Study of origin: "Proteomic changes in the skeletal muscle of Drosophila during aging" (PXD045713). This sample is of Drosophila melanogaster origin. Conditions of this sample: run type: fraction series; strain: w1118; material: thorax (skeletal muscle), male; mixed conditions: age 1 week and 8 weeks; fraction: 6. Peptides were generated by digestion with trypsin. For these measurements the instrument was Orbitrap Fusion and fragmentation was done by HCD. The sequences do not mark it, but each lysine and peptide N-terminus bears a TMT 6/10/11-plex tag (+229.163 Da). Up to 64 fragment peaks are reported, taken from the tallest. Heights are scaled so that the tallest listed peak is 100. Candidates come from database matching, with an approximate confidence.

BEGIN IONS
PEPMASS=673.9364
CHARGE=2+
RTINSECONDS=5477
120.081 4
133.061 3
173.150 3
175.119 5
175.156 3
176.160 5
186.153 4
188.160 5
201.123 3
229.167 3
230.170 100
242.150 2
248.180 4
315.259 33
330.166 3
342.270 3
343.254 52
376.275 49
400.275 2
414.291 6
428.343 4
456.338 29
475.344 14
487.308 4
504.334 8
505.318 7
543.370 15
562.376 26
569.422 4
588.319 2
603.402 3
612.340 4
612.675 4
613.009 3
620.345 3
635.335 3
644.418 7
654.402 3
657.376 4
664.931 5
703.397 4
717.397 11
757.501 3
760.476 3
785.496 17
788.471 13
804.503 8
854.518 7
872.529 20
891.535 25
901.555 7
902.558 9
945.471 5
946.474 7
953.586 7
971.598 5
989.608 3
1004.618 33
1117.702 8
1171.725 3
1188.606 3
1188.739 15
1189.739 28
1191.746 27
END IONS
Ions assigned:
internal-LS 201.123
cleaved tag 230.170
a1 315.259
internal-LSE 330.166
b1 343.254
y1 376.275
a2 428.343
b2 456.338
y2 475.344
b3 543.370
y3 562.376
b4-H2O 654.402
p-H2O++ 664.931
a5 757.501
b5 785.496
y5 804.503
b6-H2O 854.518
b6 872.529
y6 891.535
b7-H2O 953.586
b7 971.598
y7 1004.618
Leading candidate: ILSELSVK
How sure: 0.99
Competing matches: -
PTMs: only the fixed ones; Monoisotopic mass: 1345.8586 Da; Protein match: Protein ultraspiracle (usp, P20153); Protein positions: 389-396; Species: Drosophila melanogaster; Residues whose order the peaks leave open: E4-L5